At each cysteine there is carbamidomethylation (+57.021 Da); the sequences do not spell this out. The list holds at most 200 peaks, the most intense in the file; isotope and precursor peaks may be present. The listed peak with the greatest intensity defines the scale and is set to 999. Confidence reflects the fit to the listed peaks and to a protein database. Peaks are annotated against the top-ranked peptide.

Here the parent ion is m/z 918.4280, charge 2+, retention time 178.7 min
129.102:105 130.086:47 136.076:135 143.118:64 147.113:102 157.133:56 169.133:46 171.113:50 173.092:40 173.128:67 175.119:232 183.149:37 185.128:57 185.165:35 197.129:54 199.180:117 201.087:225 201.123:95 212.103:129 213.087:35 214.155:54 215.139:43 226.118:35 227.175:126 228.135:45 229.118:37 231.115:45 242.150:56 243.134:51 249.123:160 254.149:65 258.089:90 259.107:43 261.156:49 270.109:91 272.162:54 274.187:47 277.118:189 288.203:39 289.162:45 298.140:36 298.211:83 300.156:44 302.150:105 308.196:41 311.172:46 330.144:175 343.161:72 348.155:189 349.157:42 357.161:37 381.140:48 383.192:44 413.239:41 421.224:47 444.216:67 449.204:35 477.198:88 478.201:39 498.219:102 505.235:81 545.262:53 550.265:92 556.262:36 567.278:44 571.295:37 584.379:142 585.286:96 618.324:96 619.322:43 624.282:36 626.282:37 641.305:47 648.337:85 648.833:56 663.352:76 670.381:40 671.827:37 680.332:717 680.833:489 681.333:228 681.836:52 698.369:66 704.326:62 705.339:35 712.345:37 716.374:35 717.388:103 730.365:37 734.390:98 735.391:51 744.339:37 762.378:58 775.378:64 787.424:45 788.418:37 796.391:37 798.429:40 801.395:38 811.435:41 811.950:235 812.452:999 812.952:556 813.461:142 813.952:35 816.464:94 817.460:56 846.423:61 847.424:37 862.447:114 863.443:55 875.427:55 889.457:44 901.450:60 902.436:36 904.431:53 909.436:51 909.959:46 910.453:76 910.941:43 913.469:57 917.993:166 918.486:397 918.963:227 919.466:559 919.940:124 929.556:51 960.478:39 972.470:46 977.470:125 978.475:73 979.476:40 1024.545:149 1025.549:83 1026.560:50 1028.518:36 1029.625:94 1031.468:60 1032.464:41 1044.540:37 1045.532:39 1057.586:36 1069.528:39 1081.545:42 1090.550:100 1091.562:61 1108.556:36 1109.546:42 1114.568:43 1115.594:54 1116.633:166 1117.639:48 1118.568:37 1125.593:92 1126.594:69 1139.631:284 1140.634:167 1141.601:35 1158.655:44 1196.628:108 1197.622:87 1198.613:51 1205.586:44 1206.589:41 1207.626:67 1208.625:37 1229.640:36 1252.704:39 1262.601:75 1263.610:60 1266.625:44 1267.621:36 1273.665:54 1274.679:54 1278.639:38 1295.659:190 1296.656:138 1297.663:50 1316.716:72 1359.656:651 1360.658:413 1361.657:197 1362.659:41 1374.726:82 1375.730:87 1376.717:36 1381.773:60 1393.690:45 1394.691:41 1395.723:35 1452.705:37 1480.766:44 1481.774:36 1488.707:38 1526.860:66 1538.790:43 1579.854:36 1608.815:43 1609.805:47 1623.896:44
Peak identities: y(1) (175.12) | a(2) (249.12) | b(2)-H2O (259.11) | internal PGD (270.11) | y(2) (274.19) | b(2) (277.12) | internal AEP (298.14) | b(3)-H2O (330.14) | b(3) (348.16) | b(3)+i (349.16) | internal PGDL (383.19) | y(3) (421.22) | a(4) (449.20) | b(4) (477.20) | b(4)+i (478.20) | internal PGDLD (498.22) | y(4) (550.27) | internal PGDLDQ (626.28) | y(12)-CH4SO²⁺ (648.34) | y(12)-CH4SO²⁺+i (648.83) | y(5) (663.35) | y(12)²⁺ (680.33) | y(12)²⁺+i (680.83) | y(12)²⁺+2i (681.33) | y(12)²⁺+3i (681.84) | y(6)-H2O (716.37) | y(6) (734.39) | y(6)+i (735.39) | y(7) (862.45) | y(7)+i (863.44) | y(8)-CH4SO (913.47) | y(8) (977.47) | y(8)+i (978.48) | y(8)+2i (979.48) | y(9)-CH4SO (1026.56) | y(9) (1090.55) | y(9)+i (1091.56) | y(11)-CH4SO (1198.61) | y(10) (1205.59) | y(10)+i (1206.59) | y(11) (1262.60) | y(11)+i (1263.61) | y(12)-CH4SO (1295.66) | y(12)-CH4SO+i (1296.66) | y(12)-CH4SO+2i (1297.66) | y(12) (1359.66) | y(12)+i (1360.66) | y(12)+2i (1361.66) | y(12)+3i (1362.66) | y(13) (1488.71)
Ranking:
1) EFAEPGDLDQALEM(+15.99)VR: near certain, 99%
Formula: C78H122N20O29S | Precursor error: +0.4 ppm | Cleavages seen: 14 of 15 | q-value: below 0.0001

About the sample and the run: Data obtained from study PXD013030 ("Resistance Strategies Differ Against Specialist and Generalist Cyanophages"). Sample details: organism: Synechococcus; treatment: cyanophage infection. Proteolysis was carried out with trypsin. Instrument: Q Exactive; fragmentation: HCD.